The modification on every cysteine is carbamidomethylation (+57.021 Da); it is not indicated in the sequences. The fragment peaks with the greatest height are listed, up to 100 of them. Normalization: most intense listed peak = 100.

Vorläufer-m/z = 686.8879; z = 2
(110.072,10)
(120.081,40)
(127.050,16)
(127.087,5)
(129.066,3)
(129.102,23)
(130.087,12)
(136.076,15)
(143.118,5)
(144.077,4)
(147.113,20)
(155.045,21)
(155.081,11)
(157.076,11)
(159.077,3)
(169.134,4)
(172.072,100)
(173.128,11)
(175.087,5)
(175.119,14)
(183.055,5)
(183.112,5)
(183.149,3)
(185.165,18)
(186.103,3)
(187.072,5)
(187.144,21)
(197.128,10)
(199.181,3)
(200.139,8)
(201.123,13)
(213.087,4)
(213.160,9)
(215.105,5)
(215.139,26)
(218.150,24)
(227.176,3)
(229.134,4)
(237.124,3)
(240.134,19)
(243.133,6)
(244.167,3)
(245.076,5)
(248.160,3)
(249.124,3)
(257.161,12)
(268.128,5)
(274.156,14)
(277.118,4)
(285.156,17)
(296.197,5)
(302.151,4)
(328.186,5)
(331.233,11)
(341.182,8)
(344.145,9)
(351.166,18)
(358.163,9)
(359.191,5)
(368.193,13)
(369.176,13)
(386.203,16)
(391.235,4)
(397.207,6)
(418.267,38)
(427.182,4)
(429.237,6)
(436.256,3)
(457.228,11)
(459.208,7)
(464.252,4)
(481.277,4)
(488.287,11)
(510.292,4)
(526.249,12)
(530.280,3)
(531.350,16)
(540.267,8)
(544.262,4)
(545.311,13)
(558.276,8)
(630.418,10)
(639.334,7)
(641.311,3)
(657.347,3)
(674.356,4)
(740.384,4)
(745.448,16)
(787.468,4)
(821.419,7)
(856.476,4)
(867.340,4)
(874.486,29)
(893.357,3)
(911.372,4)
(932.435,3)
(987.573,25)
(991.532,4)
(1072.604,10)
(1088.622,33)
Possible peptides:
1. GNITLEDVISIAK (99%)
PTMs: none
Theoretical neutral mass: 1371.7609 Da
Error: +0.2 ppm
Backbone bonds with an ion: 11 of 12
Stretches of unproven order: G1-N2
Peak annotations: 129.102 y1-H2O+, 130.087 y1-NH3+, 144.077 a2+, 147.113 y1+, 155.045 b2-NH3+, 172.072 b2+, 185.165 int(VI-CO), 187.144 int(IT-CO), 197.128 int(IT-H2O), 200.139 y2-H2O+, 201.123 y2-NH3+, 213.160 int(VI), 215.139 int(IT), 218.150 y2+, 243.133 int(LE), 245.076 int(ED), 257.161 a3+, 268.128 b3-NH3+, 285.156 b3+, 328.186 int(DVI), 331.233 y3+, 344.145 int(EDV), 358.163 int(LED), 368.193 b4-H2O+, 369.176 b4-NH3+, 386.203 b4+, 418.267 y4+, 429.237 y8-NH3++, 457.228 int(LEDV), 459.208 int(TLED), 481.277 b5-H2O+, 531.350 y5+, 630.418 y6+, 745.448 y7+, 856.476 y8-H2O+, 874.486 y8+, 987.573 y9+, 1088.622 y10+

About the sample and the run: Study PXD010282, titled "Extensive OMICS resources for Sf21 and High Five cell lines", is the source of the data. The study covers Spodoptera frugiperda and Trichoplusia ni. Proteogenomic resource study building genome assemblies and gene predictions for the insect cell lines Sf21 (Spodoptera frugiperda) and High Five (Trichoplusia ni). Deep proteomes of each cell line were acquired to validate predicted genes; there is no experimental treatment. The sample: strain: Sf21; material: cells; extract: tryptic peptides, high pH reversed-phase prefractionated; method: MaxQuant Andromeda peak list, HCD FTMS. Proteins were subjected to digestion with trypsin. Multiply charged fragments may be listed at their singly charged m/z, since the data were charge-deconvoluted.